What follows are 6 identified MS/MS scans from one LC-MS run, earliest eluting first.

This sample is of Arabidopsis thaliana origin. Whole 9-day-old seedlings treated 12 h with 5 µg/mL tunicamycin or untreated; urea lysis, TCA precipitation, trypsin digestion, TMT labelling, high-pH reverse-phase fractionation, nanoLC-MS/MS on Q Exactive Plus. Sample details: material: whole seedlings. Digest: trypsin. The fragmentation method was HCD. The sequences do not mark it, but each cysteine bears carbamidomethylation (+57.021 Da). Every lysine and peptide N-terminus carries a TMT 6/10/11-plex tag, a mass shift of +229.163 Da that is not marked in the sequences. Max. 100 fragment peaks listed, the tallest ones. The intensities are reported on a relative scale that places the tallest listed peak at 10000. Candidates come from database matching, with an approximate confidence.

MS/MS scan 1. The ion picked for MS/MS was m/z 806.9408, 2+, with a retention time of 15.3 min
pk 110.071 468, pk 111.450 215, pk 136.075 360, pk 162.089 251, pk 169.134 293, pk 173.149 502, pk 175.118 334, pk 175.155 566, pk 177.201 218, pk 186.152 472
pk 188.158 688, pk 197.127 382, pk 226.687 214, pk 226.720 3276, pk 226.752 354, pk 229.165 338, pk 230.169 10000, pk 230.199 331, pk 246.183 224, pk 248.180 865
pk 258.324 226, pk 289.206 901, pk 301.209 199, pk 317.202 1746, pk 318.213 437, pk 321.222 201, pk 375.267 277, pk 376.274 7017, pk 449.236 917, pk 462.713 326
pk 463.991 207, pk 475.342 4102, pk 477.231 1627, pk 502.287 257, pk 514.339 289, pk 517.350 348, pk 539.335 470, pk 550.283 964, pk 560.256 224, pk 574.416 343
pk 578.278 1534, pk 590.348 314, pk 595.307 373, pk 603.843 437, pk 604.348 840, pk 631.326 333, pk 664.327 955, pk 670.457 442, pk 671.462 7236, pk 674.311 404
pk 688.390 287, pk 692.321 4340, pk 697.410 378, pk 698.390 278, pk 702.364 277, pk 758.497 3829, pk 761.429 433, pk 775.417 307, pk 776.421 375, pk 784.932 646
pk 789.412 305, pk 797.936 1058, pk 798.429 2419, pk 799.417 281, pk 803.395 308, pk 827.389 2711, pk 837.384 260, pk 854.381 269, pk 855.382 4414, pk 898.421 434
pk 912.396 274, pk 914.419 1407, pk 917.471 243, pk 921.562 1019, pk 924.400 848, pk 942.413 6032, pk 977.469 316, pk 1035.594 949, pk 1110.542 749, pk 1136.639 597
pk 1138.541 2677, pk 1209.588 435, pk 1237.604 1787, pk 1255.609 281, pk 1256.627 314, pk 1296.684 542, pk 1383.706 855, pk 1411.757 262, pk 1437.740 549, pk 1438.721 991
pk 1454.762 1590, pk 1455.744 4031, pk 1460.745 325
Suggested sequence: SCTNYSPVVK
Certainty: 99%
Modifications: only the fixed ones
Precursor mass error: -1.6 ppm
Share of listed intensity explained: 71%
Bonds covered: 9 of 9
Precursor neutral mass: 1611.867 Da
Matched peaks:
* 230.169 = intact tag
* 671.462 = y_4
* 376.274 = y_1
* 942.413 = b_6
* 855.382 = b_5
* 692.321 = b_4
* 475.342 = y_2
* 758.497 = y_5
* 827.389 = a_5
* 1138.541 = b_8
* 798.429 = prec-NH3^2+
* 1237.604 = b_9
* 317.202 = b_1
* 477.231 = b_2
* 578.278 = b_3
* 914.419 = a_6
* 797.936 = prec-H2O^2+
* 921.562 = y_6
* 550.283 = a_3
* 664.327 = a_4
* 1035.594 = y_7
* 449.236 = a_2
* 289.206 = a_1
* 924.400 = b_6-H2O
* 1110.542 = a_8
* 1136.639 = y_8
* 1296.684 = y_9
* 674.311 = b_4-H2O
* 197.127 = int PV
* 136.075 = Y immonium
* 574.416 = y_3
* 169.134 = int PV-CO
* 837.384 = b_5-H2O

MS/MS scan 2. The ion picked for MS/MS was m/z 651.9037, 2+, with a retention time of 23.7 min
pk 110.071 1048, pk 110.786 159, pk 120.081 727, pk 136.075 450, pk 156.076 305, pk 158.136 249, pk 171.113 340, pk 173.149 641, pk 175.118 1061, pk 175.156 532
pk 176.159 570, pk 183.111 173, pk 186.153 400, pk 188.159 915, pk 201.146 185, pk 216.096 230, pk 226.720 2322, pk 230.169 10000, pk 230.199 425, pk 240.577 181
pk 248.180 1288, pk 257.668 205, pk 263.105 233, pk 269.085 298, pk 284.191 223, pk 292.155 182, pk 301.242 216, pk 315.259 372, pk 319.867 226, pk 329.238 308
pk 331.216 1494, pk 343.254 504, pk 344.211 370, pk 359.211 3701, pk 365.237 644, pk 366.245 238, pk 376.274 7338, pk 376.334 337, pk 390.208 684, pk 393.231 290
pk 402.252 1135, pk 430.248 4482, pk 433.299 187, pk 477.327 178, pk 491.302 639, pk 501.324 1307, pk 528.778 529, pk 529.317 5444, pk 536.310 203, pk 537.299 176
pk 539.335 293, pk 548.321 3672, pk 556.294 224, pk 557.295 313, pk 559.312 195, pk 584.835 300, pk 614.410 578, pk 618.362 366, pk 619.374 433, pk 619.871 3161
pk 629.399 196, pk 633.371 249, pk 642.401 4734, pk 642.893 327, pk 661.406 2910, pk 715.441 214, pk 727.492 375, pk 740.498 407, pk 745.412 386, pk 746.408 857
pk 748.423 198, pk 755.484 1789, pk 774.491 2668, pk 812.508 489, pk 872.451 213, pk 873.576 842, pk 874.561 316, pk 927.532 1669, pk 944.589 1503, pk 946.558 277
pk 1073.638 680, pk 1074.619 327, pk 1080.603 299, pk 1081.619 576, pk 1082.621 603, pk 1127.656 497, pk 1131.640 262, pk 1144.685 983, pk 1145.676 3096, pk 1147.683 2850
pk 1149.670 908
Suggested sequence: EAVLLGDK
Certainty: 99%
Modifications: only the fixed ones
Precursor mass error: -2.5 ppm
Share of listed intensity explained: 58%
Bonds covered: 7 of 7
Protein: Glycoprotease 2 (GCP2, A0A7G2F056)
Location: 341-348
Precursor neutral mass: 1301.793 Da
Matched peaks:
* 230.169 = intact tag
* 376.274 = y_1
* 529.317 = b_3
* 642.401 = b_4
* 430.248 = b_2
* 359.211 = b_1
* 548.321 = y_3
* 661.406 = y_4
* 774.491 = y_5
* 755.484 = b_5
* 927.532 = b_7
* 944.589 = y_7
* 501.324 = a_3
* 402.252 = a_2
* 491.302 = y_2
* 614.410 = a_4
* 812.508 = b_6
* 727.492 = a_5
* 171.113 = int AV
* 642.893 = prec-H2O^2+
* 284.191 = int AVL

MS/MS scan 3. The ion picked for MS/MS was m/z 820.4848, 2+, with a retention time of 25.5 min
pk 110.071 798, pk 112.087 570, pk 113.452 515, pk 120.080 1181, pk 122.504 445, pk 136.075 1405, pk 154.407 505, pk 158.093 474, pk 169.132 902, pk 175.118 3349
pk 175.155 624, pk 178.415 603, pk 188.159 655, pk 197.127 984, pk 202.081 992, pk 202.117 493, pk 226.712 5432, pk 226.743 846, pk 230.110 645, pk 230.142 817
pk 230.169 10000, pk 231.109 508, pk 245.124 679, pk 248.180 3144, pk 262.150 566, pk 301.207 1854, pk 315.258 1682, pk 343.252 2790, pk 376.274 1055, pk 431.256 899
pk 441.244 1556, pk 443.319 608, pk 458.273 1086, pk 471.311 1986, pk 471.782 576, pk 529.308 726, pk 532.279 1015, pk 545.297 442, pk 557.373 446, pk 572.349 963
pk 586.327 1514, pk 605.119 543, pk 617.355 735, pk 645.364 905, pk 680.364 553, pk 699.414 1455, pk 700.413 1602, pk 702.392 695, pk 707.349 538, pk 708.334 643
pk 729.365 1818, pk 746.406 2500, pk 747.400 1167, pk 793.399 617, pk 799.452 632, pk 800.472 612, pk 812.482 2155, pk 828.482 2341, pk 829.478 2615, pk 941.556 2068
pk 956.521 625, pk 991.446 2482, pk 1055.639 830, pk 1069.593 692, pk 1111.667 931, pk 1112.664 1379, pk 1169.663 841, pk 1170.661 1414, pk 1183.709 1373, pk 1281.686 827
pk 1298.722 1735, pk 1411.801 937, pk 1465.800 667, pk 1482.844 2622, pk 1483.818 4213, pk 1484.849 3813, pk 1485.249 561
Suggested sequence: LQTQQILGAPVSR
Certainty: 99%
Modifications: only the fixed ones
Precursor mass error: -4.2 ppm
Share of listed intensity explained: 38%
Bonds covered: 11 of 12
Precursor neutral mass: 1638.955 Da
Matched peaks:
* 230.169 = intact tag
* 175.118 = y_1
* 343.252 = b_1
* 828.482 = b_5
* 812.482 = y_8
* 941.556 = b_6
* 471.311 = b_2
* 315.258 = a_1
* 700.413 = b_4
* 441.244 = y_4-NH3
* 586.327 = y_6
* 699.414 = y_7
* 458.273 = y_4
* 572.349 = b_3
* 1111.667 = b_8
* 1169.663 = y_11
* 529.308 = y_5
* 245.124 = y_2-NH3
* 800.472 = a_5
* 443.319 = a_2
* 112.087 = R-NH3 immonium
* 262.150 = y_2
* 158.093 = y_1-NH3

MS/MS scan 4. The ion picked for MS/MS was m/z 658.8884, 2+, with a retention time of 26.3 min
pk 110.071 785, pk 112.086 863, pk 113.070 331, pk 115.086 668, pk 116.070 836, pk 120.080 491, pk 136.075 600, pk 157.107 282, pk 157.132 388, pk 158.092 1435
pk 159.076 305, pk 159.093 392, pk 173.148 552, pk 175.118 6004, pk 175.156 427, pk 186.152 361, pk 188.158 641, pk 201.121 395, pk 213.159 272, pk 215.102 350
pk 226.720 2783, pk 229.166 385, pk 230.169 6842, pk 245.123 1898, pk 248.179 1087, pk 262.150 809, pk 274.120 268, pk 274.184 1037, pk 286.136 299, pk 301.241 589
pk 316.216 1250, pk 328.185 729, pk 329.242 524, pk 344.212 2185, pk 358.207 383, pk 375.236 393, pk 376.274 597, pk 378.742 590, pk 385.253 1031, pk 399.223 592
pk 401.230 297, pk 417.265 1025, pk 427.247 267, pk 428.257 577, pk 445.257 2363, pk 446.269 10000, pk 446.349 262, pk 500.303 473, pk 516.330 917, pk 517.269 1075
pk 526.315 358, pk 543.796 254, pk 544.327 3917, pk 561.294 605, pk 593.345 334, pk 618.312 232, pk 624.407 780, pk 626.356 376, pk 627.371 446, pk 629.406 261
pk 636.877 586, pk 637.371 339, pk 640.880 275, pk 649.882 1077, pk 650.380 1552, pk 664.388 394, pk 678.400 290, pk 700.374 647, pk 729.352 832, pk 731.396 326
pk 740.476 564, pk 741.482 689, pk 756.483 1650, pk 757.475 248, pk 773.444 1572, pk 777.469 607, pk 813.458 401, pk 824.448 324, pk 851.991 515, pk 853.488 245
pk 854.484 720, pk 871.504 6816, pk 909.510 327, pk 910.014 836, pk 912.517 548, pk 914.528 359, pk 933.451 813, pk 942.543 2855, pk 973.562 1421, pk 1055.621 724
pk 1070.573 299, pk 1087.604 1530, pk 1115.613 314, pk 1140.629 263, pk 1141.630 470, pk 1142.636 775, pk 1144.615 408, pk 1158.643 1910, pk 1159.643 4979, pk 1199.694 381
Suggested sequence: NTVLVDALSR
Certainty: 99%
Modifications: only the fixed ones
Precursor mass error: -3.0 ppm
Share of listed intensity explained: 61%
Bonds covered: 8 of 9
Precursor neutral mass: 1315.762 Da
Matched peaks:
* 446.269 = y_4
* 230.169 = intact tag
* 871.504 = b_6
* 175.118 = y_1
* 544.327 = b_3
* 942.543 = b_7
* 445.257 = b_2
* 344.212 = b_1
* 245.123 = y_2-NH3
* 756.483 = b_5
* 773.444 = y_7
* 650.380 = prec-NH3^2+
* 158.092 = y_1-NH3
* 973.562 = y_9
* 316.216 = a_1
* 649.882 = prec-H2O^2+
* 417.265 = a_2
* 516.330 = a_3
* 112.086 = R-NH3 immonium
* 262.150 = y_2
* 328.185 = int LVD
* 1055.621 = b_8
* 854.484 = b_6-NH3
* 561.294 = y_5
* 399.223 = int LVDA
* 428.257 = y_4-H2O
* 201.121 = int TV
* 375.236 = y_3
* 159.093 = y_1-NH3 isotope
* 358.207 = y_3-NH3
* 526.315 = b_3-H2O
* 215.102 = int VD
* 286.136 = int VDA
* 157.107 = y_1-H2O
* 213.159 = int VL
* 427.247 = b_2-H2O
* 757.475 = b_5 isotope
* 853.488 = b_6-H2O

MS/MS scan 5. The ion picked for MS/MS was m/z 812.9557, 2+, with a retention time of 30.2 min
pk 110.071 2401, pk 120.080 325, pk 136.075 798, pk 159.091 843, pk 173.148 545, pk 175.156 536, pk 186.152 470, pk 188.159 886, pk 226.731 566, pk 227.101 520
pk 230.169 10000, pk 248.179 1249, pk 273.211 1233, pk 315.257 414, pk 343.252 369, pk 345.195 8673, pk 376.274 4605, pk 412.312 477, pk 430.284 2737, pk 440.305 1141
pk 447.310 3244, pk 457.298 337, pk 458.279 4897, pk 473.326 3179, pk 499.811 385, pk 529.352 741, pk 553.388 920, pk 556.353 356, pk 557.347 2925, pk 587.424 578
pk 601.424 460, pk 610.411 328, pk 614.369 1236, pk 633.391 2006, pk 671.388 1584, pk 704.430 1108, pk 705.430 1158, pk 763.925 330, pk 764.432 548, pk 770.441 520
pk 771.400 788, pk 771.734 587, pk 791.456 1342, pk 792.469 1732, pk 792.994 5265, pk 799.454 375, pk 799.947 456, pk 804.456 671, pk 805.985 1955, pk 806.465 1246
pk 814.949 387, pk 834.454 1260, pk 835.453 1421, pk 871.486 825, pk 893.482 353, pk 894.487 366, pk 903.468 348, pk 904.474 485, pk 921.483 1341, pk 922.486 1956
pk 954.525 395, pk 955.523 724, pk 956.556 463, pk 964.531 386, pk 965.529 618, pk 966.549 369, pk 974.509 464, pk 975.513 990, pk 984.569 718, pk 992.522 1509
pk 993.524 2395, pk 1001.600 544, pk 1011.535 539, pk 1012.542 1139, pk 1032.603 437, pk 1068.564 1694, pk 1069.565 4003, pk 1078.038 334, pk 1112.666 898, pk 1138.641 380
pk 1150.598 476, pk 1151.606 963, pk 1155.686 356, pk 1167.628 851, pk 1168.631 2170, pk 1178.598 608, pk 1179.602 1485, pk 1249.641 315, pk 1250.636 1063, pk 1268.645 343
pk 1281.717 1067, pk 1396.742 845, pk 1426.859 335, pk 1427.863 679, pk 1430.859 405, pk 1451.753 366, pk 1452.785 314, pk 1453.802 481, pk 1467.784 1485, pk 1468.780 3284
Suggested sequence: DIVGGYSAWAK
Certainty: 99%
Modifications: only the fixed ones
Precursor mass error: -3.6 ppm
Share of listed intensity explained: 49%
Bonds covered: 10 of 10
Precursor neutral mass: 1623.897 Da
Matched peaks:
* 230.169 = intact tag
* 345.195 = b_1
* 458.279 = b_2
* 376.274 = y_1
* 447.310 = y_2
* 557.347 = b_3
* 430.284 = a_2
* 993.524 = y_7-H2O
* 633.391 = y_3
* 1068.564 = y_8
* 671.388 = b_5
* 992.522 = b_8
* 791.456 = y_5
* 921.483 = b_7
* 834.454 = b_6
* 806.465 = a_6
* 614.369 = b_4
* 704.430 = y_4
* 1167.628 = y_9
* 159.091 = W immonium
* 136.075 = Y immonium
* 529.352 = a_3
* 1178.598 = b_9
* 1011.535 = y_7
* 1150.598 = y_9-NH3
* 974.509 = b_8-H2O
* 954.525 = y_6
* 964.531 = a_8
* 894.487 = a_7 isotope
* 893.482 = a_7
* 903.468 = b_7-H2O
* 1249.641 = b_10

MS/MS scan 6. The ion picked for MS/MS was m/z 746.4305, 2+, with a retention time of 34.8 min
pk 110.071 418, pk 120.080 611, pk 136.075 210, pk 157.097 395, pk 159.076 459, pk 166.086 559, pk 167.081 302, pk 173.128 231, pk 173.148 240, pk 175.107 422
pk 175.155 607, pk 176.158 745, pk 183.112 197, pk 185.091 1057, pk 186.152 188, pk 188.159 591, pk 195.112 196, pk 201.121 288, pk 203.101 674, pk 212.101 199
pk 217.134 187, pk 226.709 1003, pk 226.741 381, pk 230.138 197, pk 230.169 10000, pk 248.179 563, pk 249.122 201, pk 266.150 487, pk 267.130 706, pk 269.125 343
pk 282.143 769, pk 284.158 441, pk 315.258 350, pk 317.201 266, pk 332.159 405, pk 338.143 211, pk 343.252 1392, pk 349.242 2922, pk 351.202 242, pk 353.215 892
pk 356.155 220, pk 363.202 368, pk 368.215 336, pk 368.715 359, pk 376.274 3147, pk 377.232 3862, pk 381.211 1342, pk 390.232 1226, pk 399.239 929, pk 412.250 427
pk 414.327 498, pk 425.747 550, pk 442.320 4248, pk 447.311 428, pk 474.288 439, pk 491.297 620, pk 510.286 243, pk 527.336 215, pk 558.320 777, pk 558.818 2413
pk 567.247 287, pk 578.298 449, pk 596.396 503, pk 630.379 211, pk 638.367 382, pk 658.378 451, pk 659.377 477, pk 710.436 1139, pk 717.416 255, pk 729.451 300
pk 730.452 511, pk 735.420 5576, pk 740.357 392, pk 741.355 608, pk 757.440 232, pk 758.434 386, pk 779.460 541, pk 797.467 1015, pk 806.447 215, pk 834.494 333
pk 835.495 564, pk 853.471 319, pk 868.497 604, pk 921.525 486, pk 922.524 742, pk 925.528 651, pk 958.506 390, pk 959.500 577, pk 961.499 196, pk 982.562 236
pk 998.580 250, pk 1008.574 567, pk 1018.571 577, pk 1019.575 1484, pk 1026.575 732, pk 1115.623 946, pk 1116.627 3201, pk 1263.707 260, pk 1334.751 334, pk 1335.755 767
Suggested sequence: FPPSVPFDK
Certainty: 99%
Modifications: only the fixed ones
Precursor mass error: -5.0 ppm
Share of listed intensity explained: 44%
Bonds covered: 8 of 8
Precursor neutral mass: 1490.846 Da
Matched peaks:
* 230.169 = intact tag
* 735.420 = y_4
* 377.232 = b_1
* 376.274 = y_1
* 349.242 = a_1
* 381.211 = int PPSV
* 1115.623 = y_8
* 558.320 = y_8^2+
* 282.143 = int PPS
* 491.297 = y_2
* 120.080 = F immonium
* 1018.571 = y_7
* 266.150 = int PSV-H2O
* 921.525 = y_6
* 658.378 = b_4
* 284.158 = int PSV
* 474.288 = b_2
* 638.367 = y_3
* 368.215 = y_4^2+
* 834.494 = y_5
* 729.451 = a_5
* 717.416 = y_4-H2O
* 757.440 = b_5
* 630.379 = a_4